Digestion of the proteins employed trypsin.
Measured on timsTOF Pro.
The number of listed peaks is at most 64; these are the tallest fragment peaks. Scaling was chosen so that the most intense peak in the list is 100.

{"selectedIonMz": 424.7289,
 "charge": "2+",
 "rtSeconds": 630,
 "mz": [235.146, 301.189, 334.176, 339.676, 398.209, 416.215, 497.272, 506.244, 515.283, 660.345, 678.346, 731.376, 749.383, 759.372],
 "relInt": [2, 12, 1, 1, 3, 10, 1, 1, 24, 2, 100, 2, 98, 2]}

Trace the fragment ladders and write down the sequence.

The precursor, m/z 424.7289 with charge state 2+, has neutral mass 847.443 Da.

y ions: C-terminus first, starting mass water plus a proton (19.018):
y? 301.189: +282.171 = an open gap
y? 416.215: +115.026 = D
y? 515.283: +99.068 = V
y? 678.346: +163.063 = Y
y? 749.383: +71.037 = A
Step from the last y ion to MH+: 99.07 = V

Combined: VAYVD[gap 282.171]. These steps give only the mass of each gap.

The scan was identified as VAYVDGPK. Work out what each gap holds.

282.171 Da is GPK, whose residues add up to 282.169.
The peptide's calculated mass is 847.444 Da.

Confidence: 99%
Matched peaks: 301.19: y3 | 334.18: b3 | 339.68: y6++ | 416.22: y4 | 497.27: y5-H2O | 515.28: y5 | 678.35: y6 | 731.38: y7-H2O | 749.38: y7